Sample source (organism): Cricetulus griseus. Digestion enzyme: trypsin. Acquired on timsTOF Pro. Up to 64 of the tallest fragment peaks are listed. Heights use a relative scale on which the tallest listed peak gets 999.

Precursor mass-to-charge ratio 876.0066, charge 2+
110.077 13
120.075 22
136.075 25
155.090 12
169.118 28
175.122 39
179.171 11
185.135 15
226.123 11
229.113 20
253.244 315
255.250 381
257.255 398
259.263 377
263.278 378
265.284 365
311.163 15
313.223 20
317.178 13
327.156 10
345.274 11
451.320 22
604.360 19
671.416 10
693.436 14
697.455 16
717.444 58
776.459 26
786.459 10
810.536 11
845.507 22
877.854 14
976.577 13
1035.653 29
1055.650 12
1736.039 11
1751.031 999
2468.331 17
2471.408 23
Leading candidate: (tmtpro)-DYGVLLEGAGIALR, probability 60%; alternatively (tmtpro)-EGLIRSRMIGASR as its M+1 isotope, probability 20%
Fragment ions for the leading candidate: 175.122 y1+ +R, 786.459 y8+, 136.075 immonium Y